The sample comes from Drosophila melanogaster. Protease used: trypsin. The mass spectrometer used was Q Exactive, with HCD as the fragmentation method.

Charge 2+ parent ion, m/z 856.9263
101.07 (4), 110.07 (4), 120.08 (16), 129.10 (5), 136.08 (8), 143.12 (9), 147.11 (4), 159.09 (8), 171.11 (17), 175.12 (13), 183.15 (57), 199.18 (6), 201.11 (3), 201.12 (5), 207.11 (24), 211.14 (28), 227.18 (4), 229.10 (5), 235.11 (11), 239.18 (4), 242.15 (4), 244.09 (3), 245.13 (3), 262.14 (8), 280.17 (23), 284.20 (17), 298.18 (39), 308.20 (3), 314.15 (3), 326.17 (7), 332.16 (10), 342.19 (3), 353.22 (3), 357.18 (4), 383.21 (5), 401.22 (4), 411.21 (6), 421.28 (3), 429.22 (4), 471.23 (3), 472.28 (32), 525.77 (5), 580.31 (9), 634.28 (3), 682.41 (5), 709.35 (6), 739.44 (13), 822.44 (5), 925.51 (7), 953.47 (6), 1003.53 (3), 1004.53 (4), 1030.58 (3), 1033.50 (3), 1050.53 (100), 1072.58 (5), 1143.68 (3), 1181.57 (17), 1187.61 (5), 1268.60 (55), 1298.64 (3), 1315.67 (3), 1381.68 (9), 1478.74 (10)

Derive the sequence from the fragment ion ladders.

The neutral mass is 1711.838 Da for the 2+ precursor at m/z 856.9263.

We read the y series from the C-terminus, starting from water plus a proton (19.018):
y1 175.12: +156.10 = R
y? 580.31: +405.19 = an unassigned stretch
y? 709.35: +129.04 = E
y? 822.44: +113.09 = L/I
y? 953.47: +131.03 = M
y? 1050.53: +97.06 = P
y? 1181.57: +131.04 = M
y? 1268.60: +87.03 = S
y? 1381.68: +113.08 = L/I
y? 1478.74: +97.06 = P
From the last y ion up to MH+: 234.11 = a gap that fits A + Y, or F + S, or H + P (order open)

b-ion ladder, read starting at the N-terminus, from a single proton (1.007):
b2 235.11: +234.10 = a gap that fits A + Y, or F + S, or H + P (order open)
b3 332.16: +97.05 = P

Sequence with mass gaps: <234.10>PLSMPMLE<405.19>R. L = Leu or Ile.

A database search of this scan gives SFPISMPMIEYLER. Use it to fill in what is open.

Gap 234.10 -> SF (234.100)
Gap 405.19 -> YLE (405.190)
The peptide's calculated mass is 1711.831 Da.

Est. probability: 0.99
Peaks accounted for:
Imm-F	120.08
Imm-Y	136.08
y(1)	175.12
int(PI-CO)	183.15
int(MP-CO)	201.11
int(IS)	201.12
a(2)	207.11
int(PI)	211.14
int(MP)	229.10
b(2)	235.11
int(FP)	245.13
int(PIS-H2O)	280.17
int(PIS)	298.18
b(3)-H2O	314.15
b(3)	332.16
int(PISM)	429.22
int(PMIE)	471.23
y(8)++	525.77
y(4)	580.31
y(5)	709.35
y(6)	822.44
y(7)	953.47
y(8)-NH3	1033.50
y(8)	1050.53
y(9)	1181.57
y(10)	1268.60
y(11)	1381.68
y(12)	1478.74